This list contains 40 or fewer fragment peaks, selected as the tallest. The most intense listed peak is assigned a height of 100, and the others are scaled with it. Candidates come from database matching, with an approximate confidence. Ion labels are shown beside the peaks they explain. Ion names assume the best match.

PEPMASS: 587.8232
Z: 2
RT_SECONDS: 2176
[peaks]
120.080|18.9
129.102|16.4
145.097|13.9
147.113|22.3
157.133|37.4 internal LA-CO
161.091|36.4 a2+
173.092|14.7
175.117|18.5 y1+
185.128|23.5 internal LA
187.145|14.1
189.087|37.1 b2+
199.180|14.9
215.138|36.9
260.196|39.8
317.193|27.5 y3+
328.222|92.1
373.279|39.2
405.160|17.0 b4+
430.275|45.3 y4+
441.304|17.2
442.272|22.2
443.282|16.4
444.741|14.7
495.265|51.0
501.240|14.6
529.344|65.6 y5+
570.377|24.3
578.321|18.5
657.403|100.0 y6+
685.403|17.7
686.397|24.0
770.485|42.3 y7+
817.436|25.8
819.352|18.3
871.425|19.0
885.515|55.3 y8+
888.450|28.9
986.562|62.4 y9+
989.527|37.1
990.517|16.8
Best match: TSTDLQVLAAR 0.99
Mods: none | Mass error: -3.0 ppm | Bonds covered: 8 of 10 | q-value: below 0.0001 | Neutral mass: 1173.632 Da | Residues the ladder does not order: T1-S2

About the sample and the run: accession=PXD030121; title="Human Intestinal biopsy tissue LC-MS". Origin (species): Homo sapiens. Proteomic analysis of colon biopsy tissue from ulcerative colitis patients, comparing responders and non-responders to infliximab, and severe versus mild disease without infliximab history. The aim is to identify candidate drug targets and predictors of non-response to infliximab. Conditions of this sample: material: colon biopsy tissue; clinical group: severe ulcerative colitis; treatment: none (no infliximab history). Digestion of the proteins employed trypsin. Fragmentation by HCD; spectra measured on Orbitrap Exploris 480.